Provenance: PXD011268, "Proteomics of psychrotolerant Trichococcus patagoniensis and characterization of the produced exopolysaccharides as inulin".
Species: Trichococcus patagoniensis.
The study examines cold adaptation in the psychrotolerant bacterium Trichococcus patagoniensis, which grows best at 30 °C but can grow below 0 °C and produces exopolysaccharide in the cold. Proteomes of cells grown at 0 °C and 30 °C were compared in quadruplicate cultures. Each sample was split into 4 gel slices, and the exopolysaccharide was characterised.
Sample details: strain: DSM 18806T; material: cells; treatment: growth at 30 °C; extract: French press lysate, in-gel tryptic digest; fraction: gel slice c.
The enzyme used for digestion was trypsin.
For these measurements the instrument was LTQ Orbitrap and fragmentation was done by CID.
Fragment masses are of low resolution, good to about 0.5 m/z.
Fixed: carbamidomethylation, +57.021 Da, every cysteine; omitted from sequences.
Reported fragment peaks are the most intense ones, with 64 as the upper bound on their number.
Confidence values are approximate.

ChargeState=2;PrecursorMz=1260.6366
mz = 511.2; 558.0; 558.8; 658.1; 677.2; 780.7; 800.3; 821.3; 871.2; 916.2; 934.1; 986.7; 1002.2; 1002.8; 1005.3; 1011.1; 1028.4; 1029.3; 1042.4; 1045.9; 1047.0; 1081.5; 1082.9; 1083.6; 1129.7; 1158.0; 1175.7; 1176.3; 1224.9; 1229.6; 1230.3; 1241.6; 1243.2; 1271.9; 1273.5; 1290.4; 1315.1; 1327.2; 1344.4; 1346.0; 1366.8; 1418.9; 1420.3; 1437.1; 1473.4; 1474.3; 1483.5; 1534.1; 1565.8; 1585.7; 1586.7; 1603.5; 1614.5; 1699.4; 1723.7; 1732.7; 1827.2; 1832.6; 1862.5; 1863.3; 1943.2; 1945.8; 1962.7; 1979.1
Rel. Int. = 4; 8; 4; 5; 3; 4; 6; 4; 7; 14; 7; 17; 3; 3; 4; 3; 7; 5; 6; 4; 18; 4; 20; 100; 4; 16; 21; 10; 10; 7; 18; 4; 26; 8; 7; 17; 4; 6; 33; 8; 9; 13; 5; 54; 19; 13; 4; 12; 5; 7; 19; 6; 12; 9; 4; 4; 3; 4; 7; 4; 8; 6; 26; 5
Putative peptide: ATIQEDYLLENFPDAEIQSVPK
Posterior probability: 0.99
Mods: none; Formula: C113H174N26O39; Calculated mass: 2519.2431 Da; Explained intensity: 47%; Bond coverage: 11 of 21; Protein: Amino acid ABC transporter substrate-binding protein (PAAT family) (C8U37_11459, A0A2T5IHJ0); Location: 169-190; Species: Trichococcus patagoniensis; Neutral mass: 2519.259 Da; Residues whose order the peaks leave open: T2-D6, P13-D14, E16-I17, Q18-K22
Assigned peaks: 1083.6: y10+; 1344.4: y12+; 1962.7: b17+; 1586.7: y14+; 1473.4: y13+; 1230.3: y11+; 1290.4: b11+; 916.2: b8-H2O+; 1474.3: y13+ iso1; 1176.3: b10+; 1224.9: y21++; 558.0: y5+; 934.1: b8+; 871.2: y8+; 1273.5: b11-NH3+; 1945.8: b17-NH3+; 800.3: y7+; 658.1: b6+; 821.3: b7+; 1832.6: b16-NH3+